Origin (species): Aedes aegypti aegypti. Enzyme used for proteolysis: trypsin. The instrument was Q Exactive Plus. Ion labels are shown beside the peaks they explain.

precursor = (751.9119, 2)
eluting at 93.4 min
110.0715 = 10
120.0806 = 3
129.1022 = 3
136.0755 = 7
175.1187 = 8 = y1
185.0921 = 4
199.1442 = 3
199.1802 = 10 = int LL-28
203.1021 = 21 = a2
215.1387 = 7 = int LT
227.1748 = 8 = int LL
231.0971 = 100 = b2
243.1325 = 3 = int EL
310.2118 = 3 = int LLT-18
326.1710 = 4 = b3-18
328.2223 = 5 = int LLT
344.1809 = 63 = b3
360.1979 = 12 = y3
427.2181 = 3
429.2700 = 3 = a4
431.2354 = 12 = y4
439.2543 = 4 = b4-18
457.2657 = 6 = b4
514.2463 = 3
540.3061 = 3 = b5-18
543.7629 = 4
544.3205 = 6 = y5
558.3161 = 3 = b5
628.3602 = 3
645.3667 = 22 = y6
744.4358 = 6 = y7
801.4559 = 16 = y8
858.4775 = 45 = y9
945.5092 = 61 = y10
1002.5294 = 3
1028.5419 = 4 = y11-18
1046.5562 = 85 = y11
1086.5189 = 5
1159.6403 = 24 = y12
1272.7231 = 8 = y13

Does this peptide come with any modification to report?
The answer is no.

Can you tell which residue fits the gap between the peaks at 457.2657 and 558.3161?
Here the gap is 101.0504, a match for threonine (T) with its residue mass of 101.0477.

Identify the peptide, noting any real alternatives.
TELLTSGGVTLAGQR, probability 99%